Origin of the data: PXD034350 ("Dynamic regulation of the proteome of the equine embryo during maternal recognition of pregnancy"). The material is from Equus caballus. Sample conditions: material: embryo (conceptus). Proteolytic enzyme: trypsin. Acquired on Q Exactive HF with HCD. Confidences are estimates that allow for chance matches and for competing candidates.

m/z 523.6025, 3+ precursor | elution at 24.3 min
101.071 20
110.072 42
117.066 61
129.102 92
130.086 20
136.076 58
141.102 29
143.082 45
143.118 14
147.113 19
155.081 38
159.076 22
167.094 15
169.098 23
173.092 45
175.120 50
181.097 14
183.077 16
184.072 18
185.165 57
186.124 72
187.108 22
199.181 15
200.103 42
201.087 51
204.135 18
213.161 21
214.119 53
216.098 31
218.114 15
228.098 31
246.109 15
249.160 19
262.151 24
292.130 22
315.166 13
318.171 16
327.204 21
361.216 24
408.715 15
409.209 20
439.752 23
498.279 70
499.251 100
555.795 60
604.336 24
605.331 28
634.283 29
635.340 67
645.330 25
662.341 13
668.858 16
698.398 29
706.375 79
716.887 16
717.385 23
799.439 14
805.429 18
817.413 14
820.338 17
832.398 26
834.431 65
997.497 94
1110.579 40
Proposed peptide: (cam)-STNVIYQAHHVSR
Probability: 65%
Not ruled out: another sequence or form (35%)
Annotated peaks: {"175.120": "y1", "262.151": "y2", "361.216": "y3", "498.279": "y4", "635.340": "y5", "318.171": "y5²⁺", "706.375": "y6", "834.431": "y7", "997.497": "y8", "499.251": "y8²⁺", "1110.579": "y9", "555.795": "y9²⁺", "605.331": "y10²⁺", "662.341": "y11²⁺", "246.109": "b2", "817.413": "y7-NH3", "408.715": "y7-H2O²⁺", "409.209": "y7-NH3²⁺", "228.098": "b2-H2O", "645.330": "b11-H2O²⁺", "117.066": "a1", "218.114": "a2", "169.098": "int(VS-H2O)", "185.165": "int(VI-CO)", "186.124": "int(NV-CO)", "187.108": "int(VS)", "200.103": "int(QA)", "213.161": "int(VI)", "214.119": "int(NV)", "216.098": "int(TN)", "292.130": "int(YQ)", "315.166": "int(TNV)", "327.204": "int(NVI)", "101.071": "imm Q", "110.072": "imm H", "136.076": "imm Y"}